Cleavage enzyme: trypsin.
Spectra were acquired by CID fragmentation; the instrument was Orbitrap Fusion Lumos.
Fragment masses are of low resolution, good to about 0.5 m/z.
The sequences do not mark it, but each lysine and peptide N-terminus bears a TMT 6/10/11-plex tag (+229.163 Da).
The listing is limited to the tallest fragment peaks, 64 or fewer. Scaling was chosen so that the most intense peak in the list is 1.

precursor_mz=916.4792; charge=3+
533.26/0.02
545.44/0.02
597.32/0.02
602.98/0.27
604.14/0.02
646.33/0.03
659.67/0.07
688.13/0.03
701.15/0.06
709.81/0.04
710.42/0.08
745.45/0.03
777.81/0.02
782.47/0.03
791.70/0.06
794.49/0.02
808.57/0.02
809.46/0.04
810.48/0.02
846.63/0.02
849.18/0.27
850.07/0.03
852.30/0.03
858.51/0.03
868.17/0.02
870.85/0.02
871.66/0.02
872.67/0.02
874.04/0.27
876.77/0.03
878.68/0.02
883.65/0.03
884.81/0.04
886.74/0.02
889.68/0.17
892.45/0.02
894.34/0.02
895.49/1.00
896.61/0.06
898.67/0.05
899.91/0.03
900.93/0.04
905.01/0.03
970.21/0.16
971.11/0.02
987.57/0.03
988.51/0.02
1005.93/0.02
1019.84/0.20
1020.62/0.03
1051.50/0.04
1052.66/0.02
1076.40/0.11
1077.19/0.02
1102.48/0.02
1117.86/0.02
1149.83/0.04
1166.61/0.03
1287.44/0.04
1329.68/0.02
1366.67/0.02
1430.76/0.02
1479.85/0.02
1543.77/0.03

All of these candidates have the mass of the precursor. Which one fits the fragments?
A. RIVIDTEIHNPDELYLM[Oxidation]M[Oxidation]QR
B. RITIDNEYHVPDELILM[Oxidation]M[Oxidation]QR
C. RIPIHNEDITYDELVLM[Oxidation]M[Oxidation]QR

RIPIHNEDITYDELVLM[Oxidation]M[Oxidation]QR, candidate C.

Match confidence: 99%
Peaks accounted for:
545.44: b7++
597.32: y4
602.98: b8++
710.42: y5
791.70: b11++
809.46: y6
810.48: y6 M+1
846.63: b5
849.18: b12++
970.21: b14++
1019.84: b15++
1051.50: y8
1052.66: y8 M+1
1076.40: b16++ or y17++
1149.83: b17++
1166.61: y9
1287.44: b19++
1329.68: y10
1430.76: y11
1543.77: y12